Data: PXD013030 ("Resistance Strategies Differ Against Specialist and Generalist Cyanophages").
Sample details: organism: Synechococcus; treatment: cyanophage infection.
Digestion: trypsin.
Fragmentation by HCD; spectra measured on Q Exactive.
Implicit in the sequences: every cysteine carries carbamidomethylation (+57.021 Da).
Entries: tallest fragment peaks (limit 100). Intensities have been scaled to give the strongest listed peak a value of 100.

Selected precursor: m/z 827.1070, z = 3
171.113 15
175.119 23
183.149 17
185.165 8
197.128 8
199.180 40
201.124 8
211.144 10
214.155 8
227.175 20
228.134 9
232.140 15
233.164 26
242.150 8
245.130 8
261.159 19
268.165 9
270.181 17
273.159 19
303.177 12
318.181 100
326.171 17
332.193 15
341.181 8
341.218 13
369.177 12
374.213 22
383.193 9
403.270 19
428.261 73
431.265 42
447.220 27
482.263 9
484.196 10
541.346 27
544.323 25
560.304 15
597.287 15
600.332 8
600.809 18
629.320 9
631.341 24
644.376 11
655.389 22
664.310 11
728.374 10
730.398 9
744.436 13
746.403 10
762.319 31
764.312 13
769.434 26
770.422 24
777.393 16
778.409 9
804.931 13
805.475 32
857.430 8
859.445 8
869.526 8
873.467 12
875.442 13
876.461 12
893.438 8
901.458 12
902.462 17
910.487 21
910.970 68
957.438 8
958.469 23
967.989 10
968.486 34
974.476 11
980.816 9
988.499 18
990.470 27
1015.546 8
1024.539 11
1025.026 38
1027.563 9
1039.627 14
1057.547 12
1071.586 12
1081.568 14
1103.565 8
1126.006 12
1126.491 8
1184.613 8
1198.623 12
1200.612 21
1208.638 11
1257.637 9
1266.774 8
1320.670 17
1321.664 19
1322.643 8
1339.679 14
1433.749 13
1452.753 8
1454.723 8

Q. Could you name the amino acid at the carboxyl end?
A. Arginine [R].

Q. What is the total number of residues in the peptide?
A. 23 amino acid residues.

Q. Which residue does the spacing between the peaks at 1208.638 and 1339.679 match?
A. The spacing comes out at 131.041. That corresponds to methionine (M), residue mass 131.040.

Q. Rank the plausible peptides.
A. GLFIIDPDGVIMHSTIN(+0.98)NLPVGR (0.90)

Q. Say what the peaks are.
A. {"b2+": 171.113, "y1+": 175.119, "y2+": 232.140, "GVI internal": 270.181, "b3+": 318.181, "IDP internal": 326.171, "PDGV internal": 369.177, "a4+": 403.270, "y4+": 428.261, "b4+": 431.265, "PDGVI internal": 482.263, "y5+": 541.346, "y6+": 655.389, "y7+": 770.422, "y15++": 804.931, "y17-NH3++": 902.462, "y17++": 910.970, "y18++": 968.486, "y19++": 1025.026, "y10+": 1071.586, "y20++": 1081.568, "y11+": 1208.638, "y12-H2O+": 1321.664, "y12-NH3+": 1322.643, "y12+": 1339.679, "y13+": 1452.753}

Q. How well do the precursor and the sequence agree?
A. Since the calculated m/z is 827.1053, the error works out to +2.1 ppm.

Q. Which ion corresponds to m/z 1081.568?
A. The peak at m/z 1081.568 is the ion y20++, which here means the last 20 residues (IIDPDGVIMHSTINNLPVGR), charge 2+.

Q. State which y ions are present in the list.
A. y1, y2, y4, y5, y6, y7, y10, y11, y12, y13, y15, y17, y18, y19 and y20.